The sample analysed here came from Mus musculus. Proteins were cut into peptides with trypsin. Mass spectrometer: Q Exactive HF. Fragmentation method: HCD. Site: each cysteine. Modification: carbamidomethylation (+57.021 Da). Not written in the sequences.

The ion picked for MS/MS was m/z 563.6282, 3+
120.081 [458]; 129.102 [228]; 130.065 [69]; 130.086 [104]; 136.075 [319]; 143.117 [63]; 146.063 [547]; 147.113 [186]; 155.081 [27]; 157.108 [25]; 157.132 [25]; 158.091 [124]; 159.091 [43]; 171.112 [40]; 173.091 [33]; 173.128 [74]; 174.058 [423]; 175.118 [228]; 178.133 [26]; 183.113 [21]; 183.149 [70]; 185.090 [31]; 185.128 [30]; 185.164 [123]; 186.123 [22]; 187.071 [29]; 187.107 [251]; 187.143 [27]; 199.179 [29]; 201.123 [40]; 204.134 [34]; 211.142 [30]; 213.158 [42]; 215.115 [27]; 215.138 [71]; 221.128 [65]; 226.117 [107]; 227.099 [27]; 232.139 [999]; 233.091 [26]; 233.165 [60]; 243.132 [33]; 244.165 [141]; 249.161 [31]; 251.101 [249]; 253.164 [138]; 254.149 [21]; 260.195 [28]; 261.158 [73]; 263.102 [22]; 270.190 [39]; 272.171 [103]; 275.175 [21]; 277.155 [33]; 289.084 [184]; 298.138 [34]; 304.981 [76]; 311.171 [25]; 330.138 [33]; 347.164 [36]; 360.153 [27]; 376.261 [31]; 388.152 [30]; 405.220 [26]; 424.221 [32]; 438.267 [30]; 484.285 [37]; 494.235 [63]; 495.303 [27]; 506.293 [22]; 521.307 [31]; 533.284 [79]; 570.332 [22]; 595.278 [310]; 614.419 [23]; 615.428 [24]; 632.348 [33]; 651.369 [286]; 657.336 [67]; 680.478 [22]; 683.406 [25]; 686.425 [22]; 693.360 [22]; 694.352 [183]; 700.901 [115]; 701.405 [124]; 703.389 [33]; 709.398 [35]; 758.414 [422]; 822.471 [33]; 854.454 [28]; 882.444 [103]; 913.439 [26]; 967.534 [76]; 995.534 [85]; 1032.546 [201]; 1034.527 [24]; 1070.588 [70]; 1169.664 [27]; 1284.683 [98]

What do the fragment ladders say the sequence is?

Converting the precursor at m/z 563.6282 (3+) to neutral mass gives 1687.863 Da.

y series | from C-terminus | start H2O + H+ (19.018):
y1 175.118: +156.100 = R
y2 232.139: +57.021 = G
y3 347.164: +115.025 = D
y4 494.235: +147.071 = F
y5 595.278: +101.043 = T
y6 694.352: +99.074 = V
y 1032.546: +338.194 = residues not identified by this step
From the end of the y ladder to the whole peptide (MH+): 656.32 = residues not identified by this step

The b series goes from the N-terminus, and its starting value is a proton (1.007):
b1 174.058: +173.051 = M with the terminal +42.01
b2 289.084: +115.026 = D
b3 388.152: +99.068 = V
b5 657.336: +269.184 = a gap (could be L/I + R, in either order)
b7 882.444: +225.108 = a gap (could be P + Q, in either order)
b8 995.534: +113.090 = L/I

Partial sequence: (ac)-MDV(269.184 Da)(225.108 Da)LVTFDGR. L = Leu or Ile.

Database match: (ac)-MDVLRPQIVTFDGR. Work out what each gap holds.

269.184 = LR (calculated 269.185)
225.108 = PQ (calculated 225.111)
Total: 1687.872 Da calculated, 1687.863 Da from the precursor.

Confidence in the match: near certain
Annotation: 120.081 (imm. F); 146.063 (a(1)); 157.108 (y(1)-18); 158.091 (y(1)-17); 173.128 (int VT-28); 174.058 (b(1)); 175.118 (y(1)); 183.113 (int VT-18); 185.164 (int VL-28); 201.123 (int VT); 213.158 (int VL); 215.115 (y(2)-17); 226.117 (int PQ); 232.139 (y(2)); 263.102 (int FD); 270.190 (int LR); 289.084 (b(2)); 330.138 (y(3)-17); 347.164 (y(3)); 360.153 (a(3)); 388.152 (b(3)); 438.267 (int PQIV); 484.285 (int DVLR); 494.235 (y(4)); 495.303 (int LRPQ); 595.278 (y(5)); 651.369 (y(11)^2+); 657.336 (b(5)); 694.352 (y(6)); 700.901 (y(12)^2+); 701.405 (y(12)^2+ isotope); 758.414 (y(13)^2+); 854.454 (a(7)); 882.444 (b(7)); 967.534 (a(8)); 995.534 (b(8)); 1032.546 (y(9))